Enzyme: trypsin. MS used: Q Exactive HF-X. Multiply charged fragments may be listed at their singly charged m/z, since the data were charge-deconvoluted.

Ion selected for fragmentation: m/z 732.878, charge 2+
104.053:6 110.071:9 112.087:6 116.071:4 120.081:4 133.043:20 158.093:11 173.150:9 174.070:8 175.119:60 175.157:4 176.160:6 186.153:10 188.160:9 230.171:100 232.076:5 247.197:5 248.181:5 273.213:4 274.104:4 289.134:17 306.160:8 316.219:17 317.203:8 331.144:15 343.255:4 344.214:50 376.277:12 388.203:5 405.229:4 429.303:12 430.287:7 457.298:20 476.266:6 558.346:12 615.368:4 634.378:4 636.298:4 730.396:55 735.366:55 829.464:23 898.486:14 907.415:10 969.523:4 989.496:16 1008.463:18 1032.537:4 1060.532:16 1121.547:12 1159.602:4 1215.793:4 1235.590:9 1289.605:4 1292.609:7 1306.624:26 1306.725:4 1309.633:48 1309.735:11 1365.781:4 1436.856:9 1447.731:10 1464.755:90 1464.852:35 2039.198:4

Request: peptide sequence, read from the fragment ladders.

A neutral mass of 1463.741 Da follows from the precursor at m/z 732.878 with charge 2+.

y ions: C-terminus first, starting mass water plus a proton (19.018):
y1 175.119: +156.101 = R
y2 306.160: +131.041 = M
y3 405.229: +99.069 = V
y4 476.266: +71.037 = A
y5 636.298: +160.032 = C(+57.02)
y6 735.366: +99.068 = V
y8 907.415: +172.049 = a gap, perhaps D + G
y9 1008.463: +101.048 = T
y10 1121.547: +113.084 = L/I
From the end of the y ladder to the whole peptide (MH+): 343.20 = N with the terminal +229.16

Reading from the N-terminal end, the b series starts at a proton (1.007):
b1 344.214: +343.207 = N with the terminal +229.16
b2 457.298: +113.084 = L/I
b3 558.346: +101.048 = T
b4 615.368: +57.022 = G
b5 730.396: +115.028 = D
b6 829.464: +99.068 = V
b7 989.496: +160.032 = C(+57.02)
b8 1060.532: +71.036 = A
b9 1159.602: +99.070 = V
How far from the last b ion to MH+ minus water? 287.14 = a gap, perhaps M + R, or T + W

The matched peptide reads (tmt)-NLTGDVC(cam)AVMR and has a calculated mass of 1463.743 Da. The steps do not tell L from I, so the letters chosen there are not shown by the ladders.

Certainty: very high
Ions assigned:
104.053,Imm-M
112.087,Imm-R-NH3
133.043,Imm-C(cam)
158.093,y1-NH3
175.119,y1
230.171,intact tag
232.076,internal-C(cam)A
274.104,internal-TGD
289.134,y2-NH3
306.160,y2
316.219,a1
331.144,internal-VC(cam)A
344.214,b1
388.203,y3-NH3
405.229,y3
429.303,a2
457.298,b2
476.266,y4
558.346,b3
615.368,b4
636.298,y5
730.396,b5
735.366,y6
829.464,b6
907.415,y8
989.496,b7
1008.463,y9
1032.537,a8
1060.532,b8
1121.547,y10
1159.602,b9
1464.755,parent